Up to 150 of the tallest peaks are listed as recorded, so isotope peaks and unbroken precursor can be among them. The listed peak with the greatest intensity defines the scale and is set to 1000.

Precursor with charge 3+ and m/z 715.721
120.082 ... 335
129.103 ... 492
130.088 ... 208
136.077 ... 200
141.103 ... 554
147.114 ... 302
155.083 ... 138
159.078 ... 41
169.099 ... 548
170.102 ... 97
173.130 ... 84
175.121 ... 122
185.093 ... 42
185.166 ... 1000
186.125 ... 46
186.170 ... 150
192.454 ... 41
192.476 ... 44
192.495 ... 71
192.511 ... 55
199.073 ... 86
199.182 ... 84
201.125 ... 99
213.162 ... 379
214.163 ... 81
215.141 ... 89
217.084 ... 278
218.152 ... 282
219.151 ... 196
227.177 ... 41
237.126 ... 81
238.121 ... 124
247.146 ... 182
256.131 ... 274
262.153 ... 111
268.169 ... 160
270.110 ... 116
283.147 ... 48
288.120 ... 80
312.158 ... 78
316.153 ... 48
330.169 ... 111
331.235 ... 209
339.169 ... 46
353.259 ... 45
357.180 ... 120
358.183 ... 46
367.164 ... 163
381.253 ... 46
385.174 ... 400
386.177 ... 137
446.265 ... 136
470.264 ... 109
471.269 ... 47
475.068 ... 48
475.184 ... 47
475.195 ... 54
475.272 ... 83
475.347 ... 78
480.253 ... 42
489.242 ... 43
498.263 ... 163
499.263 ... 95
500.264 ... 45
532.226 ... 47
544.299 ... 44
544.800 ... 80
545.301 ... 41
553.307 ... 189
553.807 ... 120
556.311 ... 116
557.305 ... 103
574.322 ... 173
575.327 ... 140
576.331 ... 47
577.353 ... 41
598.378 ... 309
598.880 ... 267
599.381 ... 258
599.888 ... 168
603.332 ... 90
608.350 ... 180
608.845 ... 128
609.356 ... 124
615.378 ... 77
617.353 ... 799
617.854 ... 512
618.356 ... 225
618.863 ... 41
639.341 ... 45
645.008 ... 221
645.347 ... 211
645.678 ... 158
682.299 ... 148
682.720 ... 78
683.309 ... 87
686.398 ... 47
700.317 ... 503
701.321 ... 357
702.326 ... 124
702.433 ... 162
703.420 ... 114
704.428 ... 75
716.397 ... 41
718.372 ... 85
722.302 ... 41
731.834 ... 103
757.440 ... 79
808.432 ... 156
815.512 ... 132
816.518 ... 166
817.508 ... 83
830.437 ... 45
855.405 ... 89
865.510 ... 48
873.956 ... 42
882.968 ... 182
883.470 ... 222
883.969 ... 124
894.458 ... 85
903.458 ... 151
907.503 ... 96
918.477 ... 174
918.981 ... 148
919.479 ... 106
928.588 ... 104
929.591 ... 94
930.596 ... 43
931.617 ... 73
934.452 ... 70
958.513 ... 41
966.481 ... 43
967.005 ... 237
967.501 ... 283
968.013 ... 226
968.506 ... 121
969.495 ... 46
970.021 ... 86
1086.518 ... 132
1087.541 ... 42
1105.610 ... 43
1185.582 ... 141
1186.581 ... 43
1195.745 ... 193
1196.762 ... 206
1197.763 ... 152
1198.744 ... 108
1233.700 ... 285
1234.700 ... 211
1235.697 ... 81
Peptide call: VLPASELSDPGLLLKQDLAK with a calcium ion in place of two protons (+37.947 Da) (unlocalised)
Estimated probability: 0.90
Source protein: Protein SLX4IP (SLX4IP, Q5VYV7)
Location: 333-352
Species: Homo sapiens
Marked peaks:
147.114,y1
218.152,y2
331.235,y3
446.265,y4
574.322,y5
815.512,y7
928.588,y8
1195.745,y11
598.378,y11 2+
718.372,y13 2+
882.968,y16 2+
918.477,y17 2+
967.005,y18 2+
645.008,y18 3+
213.162,b2
381.253,b4
129.103,y1-H2O
130.088,y1-NH3
201.125,y2-NH3
556.311,y5-H2O
557.305,y5-NH3
830.437,y15-H2O 2+
873.956,y16-H2O 2+
958.513,y18-NH3 2+
185.166,a2
353.259,a4
238.121,internal PAS-H2O
256.131,internal PAS
268.169,internal PGL
270.110,internal ASE-H2O
288.120,internal ASE
312.158,internal SEL-H2O
330.169,internal SEL
357.180,internal QDL
385.174,internal PASE
498.263,internal PASEL
186.170,a2 isotope
214.163,b2 isotope
358.183,internal QDL isotope
386.177,internal PASE isotope
499.263,internal PASEL isotope
500.264,internal PASEL 2nd isotope
598.880,y11 2+ isotope
599.381,y11 2+ 2nd isotope
599.888,y11 2+ 3rd isotope
645.347,y18 3+ isotope
645.678,y18 3+ 2nd isotope
883.470,y16 2+ isotope
883.969,y16 2+ 2nd isotope
918.981,y17 2+ isotope
919.479,y17 2+ 2nd isotope
929.591,y8 isotope
930.596,y8 2nd isotope
967.501,y18 2+ isotope

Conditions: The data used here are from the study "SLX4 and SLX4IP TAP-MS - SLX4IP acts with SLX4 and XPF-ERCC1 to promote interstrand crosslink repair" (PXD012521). Sample source (organism): Homo sapiens. Tandem affinity purification–mass spectrometry was used to identify interaction partners of SLX4IP and SLX4 in interstrand crosslink repair. HEK293T cells stably expressed SFB-tagged SLX4IP (C-terminal tag) or SLX4 (N- or C-terminal tag), either untreated or treated with mitomycin C; one purification per condition. Conditions of this sample: strain: HEK293T; material: cells; genotype: stable expression of C-terminal SFB-tagged SLX4IP; treatment: untreated; extract: tandem affinity purification (streptavidin and S-protein beads). The peptides result from digestion with trypsin. Fragmentation by HCD; spectra measured on Q Exactive.